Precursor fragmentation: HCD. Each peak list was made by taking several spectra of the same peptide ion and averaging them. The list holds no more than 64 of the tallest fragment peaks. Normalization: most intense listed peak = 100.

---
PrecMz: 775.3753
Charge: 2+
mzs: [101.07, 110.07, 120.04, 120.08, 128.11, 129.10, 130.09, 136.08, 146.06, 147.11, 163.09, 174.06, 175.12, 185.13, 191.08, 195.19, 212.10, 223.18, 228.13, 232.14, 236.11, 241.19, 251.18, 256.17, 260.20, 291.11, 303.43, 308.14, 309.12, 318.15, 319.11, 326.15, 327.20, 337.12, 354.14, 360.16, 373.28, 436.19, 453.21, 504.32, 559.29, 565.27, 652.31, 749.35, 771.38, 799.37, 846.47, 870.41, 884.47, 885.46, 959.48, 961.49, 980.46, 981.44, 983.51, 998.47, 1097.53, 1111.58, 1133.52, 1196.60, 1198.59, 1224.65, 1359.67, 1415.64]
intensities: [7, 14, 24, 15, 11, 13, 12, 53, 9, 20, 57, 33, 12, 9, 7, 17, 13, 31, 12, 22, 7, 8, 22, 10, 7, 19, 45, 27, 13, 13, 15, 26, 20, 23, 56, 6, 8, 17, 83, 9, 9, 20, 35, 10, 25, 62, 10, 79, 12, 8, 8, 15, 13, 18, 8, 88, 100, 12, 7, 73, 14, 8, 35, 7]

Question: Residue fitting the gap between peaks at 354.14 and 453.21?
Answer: The distance between the peaks is 99.07, which fits the residue mass of valine (V), 99.07.

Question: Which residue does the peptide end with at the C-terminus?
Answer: Arginine, symbol R.

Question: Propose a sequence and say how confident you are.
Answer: W(+3.99)YVVQAFSGFEGR
Estimated probability: 99%
Not ruled out: none

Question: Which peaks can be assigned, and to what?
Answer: 101.07 imm(Q), 120.08 imm(F), 136.08 imm(Y), 163.09 a(1), 175.12 y(1), 228.13 internal VQ, 232.14 y(2), 318.15 y(6)-NH3²⁺, 326.15 a(2), 327.20 internal VVQ, 354.14 b(2), 453.21 b(3), 565.27 y(5), 652.31 y(6), 799.37 y(7), 870.41 y(8), 980.46 y(9)-H2O, 981.44 y(9)-NH3, 998.47 y(9), 1097.53 y(10), 1196.60 y(11), 1359.67 y(12)

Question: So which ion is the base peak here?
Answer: m/z 1097.53: y(10), the last 10 residues (VQAFSGFEGR), charge 1+.

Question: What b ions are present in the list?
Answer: b2 and b3.

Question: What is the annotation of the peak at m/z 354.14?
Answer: Peak m/z 354.14 -> b(2): the first 2 residues (WY), charge 1+.